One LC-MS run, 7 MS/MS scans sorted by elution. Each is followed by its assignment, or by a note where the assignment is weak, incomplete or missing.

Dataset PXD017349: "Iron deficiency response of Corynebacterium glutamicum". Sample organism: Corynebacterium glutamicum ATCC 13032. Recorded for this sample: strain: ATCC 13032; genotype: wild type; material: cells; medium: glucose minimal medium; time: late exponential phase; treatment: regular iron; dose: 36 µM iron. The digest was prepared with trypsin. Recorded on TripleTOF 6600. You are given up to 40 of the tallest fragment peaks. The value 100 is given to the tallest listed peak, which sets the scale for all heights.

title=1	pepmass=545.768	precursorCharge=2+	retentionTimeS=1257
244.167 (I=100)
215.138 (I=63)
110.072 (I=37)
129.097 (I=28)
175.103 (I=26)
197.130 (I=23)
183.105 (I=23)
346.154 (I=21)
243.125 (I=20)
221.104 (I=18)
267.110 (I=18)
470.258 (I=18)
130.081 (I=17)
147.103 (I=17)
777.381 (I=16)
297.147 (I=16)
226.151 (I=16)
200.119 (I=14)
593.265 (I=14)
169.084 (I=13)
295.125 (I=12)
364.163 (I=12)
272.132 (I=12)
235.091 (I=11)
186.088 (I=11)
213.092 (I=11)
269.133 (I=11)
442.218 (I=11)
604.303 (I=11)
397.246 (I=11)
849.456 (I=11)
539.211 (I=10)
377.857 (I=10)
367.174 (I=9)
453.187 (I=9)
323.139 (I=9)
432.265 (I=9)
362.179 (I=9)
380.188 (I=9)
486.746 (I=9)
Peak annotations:
186.088  b2
367.174  b4-H2O
380.188  y7-H2O^2
593.265  y5
777.381  y7
Rank 1: ANQALGTMER, probability 0.55

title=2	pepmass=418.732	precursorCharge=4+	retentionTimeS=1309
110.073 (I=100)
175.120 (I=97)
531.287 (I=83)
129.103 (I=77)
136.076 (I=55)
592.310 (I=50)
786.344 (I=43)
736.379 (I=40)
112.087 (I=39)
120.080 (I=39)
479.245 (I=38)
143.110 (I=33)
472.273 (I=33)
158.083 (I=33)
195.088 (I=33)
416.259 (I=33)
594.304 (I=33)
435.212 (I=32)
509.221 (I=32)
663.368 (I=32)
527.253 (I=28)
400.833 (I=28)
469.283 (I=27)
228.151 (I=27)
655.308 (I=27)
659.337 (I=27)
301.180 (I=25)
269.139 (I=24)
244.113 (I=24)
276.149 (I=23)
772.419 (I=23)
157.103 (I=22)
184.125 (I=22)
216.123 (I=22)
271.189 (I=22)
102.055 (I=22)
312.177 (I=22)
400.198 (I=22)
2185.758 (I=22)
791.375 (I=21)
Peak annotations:
102.055  E immonium
112.087  R-NH3 immonium
175.120  y1
416.259  y3
531.287  y4
772.419  y13^2
Rank 1: KVTAENEQLKDQLR, probability 0.90

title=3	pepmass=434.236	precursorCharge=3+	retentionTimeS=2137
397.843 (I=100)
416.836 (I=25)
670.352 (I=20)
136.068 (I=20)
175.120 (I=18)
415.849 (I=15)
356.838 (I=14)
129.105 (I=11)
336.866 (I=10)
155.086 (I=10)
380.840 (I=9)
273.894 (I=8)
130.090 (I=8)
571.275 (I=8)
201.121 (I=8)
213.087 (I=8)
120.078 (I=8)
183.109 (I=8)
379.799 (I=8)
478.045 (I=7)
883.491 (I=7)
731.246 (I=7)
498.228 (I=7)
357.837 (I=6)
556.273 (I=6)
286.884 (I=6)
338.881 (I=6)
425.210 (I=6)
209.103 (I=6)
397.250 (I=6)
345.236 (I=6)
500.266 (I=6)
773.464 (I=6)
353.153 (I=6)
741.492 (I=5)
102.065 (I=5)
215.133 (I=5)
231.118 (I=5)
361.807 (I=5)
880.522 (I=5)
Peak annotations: no ion series assigned
Rank 1: no confident match

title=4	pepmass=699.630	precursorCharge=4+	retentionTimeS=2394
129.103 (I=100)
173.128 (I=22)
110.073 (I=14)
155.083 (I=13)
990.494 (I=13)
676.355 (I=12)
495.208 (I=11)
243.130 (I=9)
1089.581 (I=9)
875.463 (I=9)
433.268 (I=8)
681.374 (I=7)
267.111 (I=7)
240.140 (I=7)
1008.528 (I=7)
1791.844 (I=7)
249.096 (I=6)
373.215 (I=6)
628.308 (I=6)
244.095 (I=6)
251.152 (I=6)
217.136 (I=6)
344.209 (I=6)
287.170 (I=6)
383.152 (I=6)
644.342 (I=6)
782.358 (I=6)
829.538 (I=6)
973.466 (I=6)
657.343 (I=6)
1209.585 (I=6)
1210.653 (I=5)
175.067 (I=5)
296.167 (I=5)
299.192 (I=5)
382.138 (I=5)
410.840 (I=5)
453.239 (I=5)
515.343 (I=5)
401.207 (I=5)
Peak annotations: no ion series assigned
Rank 1: no reliable match

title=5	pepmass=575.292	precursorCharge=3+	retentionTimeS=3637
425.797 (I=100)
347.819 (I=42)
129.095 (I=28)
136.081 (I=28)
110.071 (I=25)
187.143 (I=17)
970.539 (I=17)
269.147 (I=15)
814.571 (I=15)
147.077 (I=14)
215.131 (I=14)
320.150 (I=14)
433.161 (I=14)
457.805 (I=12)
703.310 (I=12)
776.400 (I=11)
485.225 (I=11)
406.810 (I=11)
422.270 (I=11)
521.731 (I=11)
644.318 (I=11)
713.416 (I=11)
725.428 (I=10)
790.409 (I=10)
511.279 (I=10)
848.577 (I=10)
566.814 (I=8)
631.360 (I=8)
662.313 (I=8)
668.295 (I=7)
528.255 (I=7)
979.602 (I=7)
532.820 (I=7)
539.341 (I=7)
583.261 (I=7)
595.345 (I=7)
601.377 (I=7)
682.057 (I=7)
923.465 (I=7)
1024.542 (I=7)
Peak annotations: no ion series assigned
Rank 1: unidentified

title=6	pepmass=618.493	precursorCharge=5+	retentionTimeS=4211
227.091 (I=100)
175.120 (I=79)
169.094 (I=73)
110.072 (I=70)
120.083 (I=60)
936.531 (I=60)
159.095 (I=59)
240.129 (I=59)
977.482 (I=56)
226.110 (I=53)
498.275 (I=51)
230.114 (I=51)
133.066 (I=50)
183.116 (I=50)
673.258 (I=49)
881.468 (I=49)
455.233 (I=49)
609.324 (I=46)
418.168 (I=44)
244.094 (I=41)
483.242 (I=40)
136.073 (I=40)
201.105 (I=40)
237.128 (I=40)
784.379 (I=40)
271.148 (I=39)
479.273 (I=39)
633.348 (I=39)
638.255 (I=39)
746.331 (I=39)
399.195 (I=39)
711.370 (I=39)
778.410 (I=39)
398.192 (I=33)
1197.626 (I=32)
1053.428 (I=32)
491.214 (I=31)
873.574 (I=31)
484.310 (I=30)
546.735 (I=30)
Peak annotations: no ion series assigned
Rank 1: no confident match

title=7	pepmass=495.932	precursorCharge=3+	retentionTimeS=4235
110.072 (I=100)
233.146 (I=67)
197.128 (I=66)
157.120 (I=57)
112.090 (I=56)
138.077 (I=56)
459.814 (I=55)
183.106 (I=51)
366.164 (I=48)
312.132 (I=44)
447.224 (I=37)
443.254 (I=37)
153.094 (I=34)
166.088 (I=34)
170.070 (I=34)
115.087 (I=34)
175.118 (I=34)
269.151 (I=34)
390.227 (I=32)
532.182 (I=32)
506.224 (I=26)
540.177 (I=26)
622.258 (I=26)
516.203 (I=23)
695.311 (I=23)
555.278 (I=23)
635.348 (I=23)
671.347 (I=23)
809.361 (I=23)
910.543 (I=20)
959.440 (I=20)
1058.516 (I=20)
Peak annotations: no ion series assigned
Rank 1: unassigned